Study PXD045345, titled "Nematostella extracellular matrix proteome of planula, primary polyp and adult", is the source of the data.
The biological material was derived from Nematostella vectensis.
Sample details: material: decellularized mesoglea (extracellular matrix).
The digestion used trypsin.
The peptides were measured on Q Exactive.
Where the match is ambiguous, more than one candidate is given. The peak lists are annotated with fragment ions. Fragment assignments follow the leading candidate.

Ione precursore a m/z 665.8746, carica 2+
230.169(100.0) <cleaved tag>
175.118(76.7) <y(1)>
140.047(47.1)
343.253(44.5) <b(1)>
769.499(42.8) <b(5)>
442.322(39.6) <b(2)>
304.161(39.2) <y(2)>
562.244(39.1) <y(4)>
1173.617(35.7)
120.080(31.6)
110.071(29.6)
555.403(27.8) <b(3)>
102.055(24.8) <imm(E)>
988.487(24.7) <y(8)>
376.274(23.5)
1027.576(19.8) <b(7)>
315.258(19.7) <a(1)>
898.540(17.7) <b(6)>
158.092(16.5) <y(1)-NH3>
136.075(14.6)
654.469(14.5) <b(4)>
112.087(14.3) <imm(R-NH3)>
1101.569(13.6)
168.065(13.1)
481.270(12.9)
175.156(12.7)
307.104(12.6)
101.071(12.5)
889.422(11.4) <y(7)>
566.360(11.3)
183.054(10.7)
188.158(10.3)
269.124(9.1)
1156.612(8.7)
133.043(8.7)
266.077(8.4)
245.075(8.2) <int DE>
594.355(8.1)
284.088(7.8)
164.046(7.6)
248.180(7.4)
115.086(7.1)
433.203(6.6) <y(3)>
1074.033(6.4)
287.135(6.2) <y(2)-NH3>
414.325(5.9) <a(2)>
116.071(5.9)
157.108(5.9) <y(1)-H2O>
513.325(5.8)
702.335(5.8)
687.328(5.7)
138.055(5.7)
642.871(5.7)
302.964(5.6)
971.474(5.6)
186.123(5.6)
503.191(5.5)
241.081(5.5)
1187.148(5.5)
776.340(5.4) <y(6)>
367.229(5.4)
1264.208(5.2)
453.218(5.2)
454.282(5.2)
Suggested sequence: (+229.16)-LVLVDEEER
Confidence: near certain
PTMs: a TMT 6/10/11-plex tag on the N-terminus; Elemental formula: C55[13C]4H100N13[15N]O20; Theoretical neutral mass: 1329.7343 Da; Error: +0.3 ppm; Explained intensity: 57%; From protein: Uncharacterized protein (NEMVEDRAFT_v1g229200, A7S1T2); Protein positions: 261-269; Cleavage: one end was not made by the enzyme; Stretches of unproven order: none